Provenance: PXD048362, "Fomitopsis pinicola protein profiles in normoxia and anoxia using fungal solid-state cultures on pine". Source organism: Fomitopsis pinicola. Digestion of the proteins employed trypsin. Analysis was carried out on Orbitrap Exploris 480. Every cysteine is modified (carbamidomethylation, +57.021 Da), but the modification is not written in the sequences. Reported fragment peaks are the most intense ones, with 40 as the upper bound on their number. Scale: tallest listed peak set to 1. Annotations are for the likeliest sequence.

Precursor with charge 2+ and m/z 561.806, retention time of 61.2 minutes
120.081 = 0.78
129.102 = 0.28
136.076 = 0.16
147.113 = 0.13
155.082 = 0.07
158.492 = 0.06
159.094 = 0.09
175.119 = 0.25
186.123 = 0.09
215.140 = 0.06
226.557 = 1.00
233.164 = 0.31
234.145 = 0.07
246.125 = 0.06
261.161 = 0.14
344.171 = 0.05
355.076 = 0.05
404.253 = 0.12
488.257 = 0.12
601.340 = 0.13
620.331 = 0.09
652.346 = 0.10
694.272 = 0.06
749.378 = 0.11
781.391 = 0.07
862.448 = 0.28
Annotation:
* 147.113 = y(1)
* 234.145 = y(2)
* 404.253 = y(4)
* 620.331 = y(6)
* 749.378 = y(7)
* 862.448 = y(8)
* 261.161 = b(2)
* 129.102 = y(1)-H2O
* 233.164 = a(2)
* 120.081 = immonium F
Top candidate: FLLETDGLSK (confidence 0.99)
Bonds covered: 6 of 9